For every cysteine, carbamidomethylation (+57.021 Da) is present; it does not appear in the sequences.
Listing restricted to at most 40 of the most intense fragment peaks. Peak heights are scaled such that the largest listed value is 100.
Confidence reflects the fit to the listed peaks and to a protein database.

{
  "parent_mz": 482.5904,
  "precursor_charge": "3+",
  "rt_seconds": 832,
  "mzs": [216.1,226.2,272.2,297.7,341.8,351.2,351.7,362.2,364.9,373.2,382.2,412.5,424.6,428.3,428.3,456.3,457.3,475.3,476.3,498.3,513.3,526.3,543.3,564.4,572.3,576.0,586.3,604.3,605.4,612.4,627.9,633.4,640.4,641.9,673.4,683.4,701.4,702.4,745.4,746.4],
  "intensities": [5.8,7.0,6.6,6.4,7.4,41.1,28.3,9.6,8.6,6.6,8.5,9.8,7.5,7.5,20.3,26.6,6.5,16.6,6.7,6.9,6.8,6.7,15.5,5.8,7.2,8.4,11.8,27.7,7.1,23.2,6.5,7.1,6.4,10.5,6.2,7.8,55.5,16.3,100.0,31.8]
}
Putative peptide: SRLVSSDPEINTK
ID confidence: near certain
PTMs: none | Formula: C60H104N18O23 | Calculated mass: 1444.7522 Da | Mass error: -1.9 ppm | Explained intensity: 74% | Cleavages seen: 6 of 12 | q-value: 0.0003 | Organism: Homo sapiens | Termini: one end was not made by the enzyme | Order taken from the database: S1-V4, S6-D7, N11-K13
Interpreted peaks:
y3	362.2
y4	475.3
y5	604.3
y6	701.4
y6^2+	351.2
b4	456.3
b5	543.3
b5^2+	272.2
b7	745.4
b7^2+	373.2
y5-H2O	586.3
y6-H2O	683.4
b2-H2O	226.2
b5-NH3	526.3
b6-H2O	612.4
a2	216.1
a4	428.3
y4 isotope	476.3
y5 isotope	605.4
y6 isotope	702.4
b7 isotope	746.4

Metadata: This one is from Homo sapiens. Conditions of this sample: material: neural retina; clinical group: healthy (no visual impairment). Proteins were subjected to digestion with chymotrypsin. Acquisition instrument: timsTOF Pro 2. Fragment masses are of low resolution, good to about 0.5 m/z.